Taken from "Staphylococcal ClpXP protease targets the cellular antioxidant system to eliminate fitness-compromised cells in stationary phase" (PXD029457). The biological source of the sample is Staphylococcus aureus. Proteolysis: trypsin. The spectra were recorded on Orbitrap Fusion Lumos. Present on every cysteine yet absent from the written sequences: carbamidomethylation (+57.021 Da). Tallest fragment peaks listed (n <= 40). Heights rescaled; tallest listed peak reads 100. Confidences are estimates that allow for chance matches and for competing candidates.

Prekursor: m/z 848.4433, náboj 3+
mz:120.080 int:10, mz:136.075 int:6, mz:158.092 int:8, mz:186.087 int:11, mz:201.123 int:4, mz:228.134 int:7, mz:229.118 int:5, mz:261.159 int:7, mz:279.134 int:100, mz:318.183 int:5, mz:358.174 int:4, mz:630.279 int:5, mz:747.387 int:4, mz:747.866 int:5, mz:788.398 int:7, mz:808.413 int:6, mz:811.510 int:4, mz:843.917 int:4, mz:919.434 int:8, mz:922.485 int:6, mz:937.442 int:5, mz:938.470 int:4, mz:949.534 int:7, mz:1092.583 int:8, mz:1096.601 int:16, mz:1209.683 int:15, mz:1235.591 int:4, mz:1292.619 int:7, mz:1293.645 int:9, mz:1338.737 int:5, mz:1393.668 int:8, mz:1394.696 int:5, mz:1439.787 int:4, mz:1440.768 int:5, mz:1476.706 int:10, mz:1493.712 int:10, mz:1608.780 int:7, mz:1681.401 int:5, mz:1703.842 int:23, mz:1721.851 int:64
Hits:
  INTTGGQIHGITQDGLDIFLGIPY	highly likely
PTMs: none
Molecular formula: C115H179N29O36
Calculated mass: 2542.3068 Da
Precursor mass error: +0.5 ppm
Measured neutral mass: 2542.308 Da
Specificity: one end was not made by the enzyme
Stretches of unproven order: I1-N2, T3-H9, G10-I11, T12-G15, L16-D17, I18-I22, P23-Y24
Identified fragments: 120.08 is F immonium | 136.08 is Y immonium | 158.09 is int. GQ-CO | 186.09 is int. GQ | 201.12 is int. LD-CO | 228.13 is b2 | 229.12 is int. LD | 261.16 is int. IF | 279.13 is y2 | 318.18 is int. FLG | 922.49 is b9 | 1092.58 is b11 | 1476.71 is b15-NH3 | 1493.71 is b15 | 1703.84 is b17-H2O | 1721.85 is b17